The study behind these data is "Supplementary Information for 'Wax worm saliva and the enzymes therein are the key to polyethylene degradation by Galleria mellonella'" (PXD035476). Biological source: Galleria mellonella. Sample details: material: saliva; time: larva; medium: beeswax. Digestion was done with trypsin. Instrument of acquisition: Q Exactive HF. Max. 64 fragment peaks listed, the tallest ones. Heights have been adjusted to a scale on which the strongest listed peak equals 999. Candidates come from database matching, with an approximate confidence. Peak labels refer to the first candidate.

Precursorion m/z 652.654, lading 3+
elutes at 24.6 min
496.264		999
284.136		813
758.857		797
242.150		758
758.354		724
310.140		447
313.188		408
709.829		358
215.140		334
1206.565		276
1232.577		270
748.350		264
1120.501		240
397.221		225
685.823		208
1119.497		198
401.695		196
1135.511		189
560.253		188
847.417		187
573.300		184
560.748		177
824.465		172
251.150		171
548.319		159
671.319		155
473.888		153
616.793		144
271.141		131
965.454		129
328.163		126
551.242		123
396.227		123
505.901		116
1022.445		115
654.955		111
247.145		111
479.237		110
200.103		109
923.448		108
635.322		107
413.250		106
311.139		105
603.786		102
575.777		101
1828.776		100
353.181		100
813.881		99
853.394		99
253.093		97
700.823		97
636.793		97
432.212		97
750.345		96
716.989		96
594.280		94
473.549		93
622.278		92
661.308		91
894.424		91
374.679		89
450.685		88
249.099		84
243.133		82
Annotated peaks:
mz,ion
284.14,y2 +HQ
397.22,y3 +I
635.32,y5 +TH
894.42,y7 +C(+57.02)V
965.45,y8 +A
1206.57,y11 +GPS
603.79,y11^2+
661.31,y12^2+ +N(+0.98)
709.83,y13^2+ +P
758.35,y14^2+ +P
242.15,b3 +GIA
313.19,b4 +A
700.82,y13-18^2+
813.88,y15-17^2+
271.14,int(AAQ)
310.14,int(PPN(+0.98))
551.24,int(PPN(+0.98)GPS)
758.86,y14^2+ isotope
Top candidate: GIAAQPPN(+0.98)GPSAC(+57.02)VTHIHQ
Reliability: very strong, 98%
Lower-ranked matches: none in contention
Modified residues: deamidation on N8 and carbamidomethylation on C13; Molecular formula: C83H130N26O27S; Calculated monoisotopic mass: 1954.9319 Da; Explained intensity: 44%; Bonds covered: 11 of 18; Source protein: Beta-hexosaminidase (LOC113519915, A0A6J1WWZ0)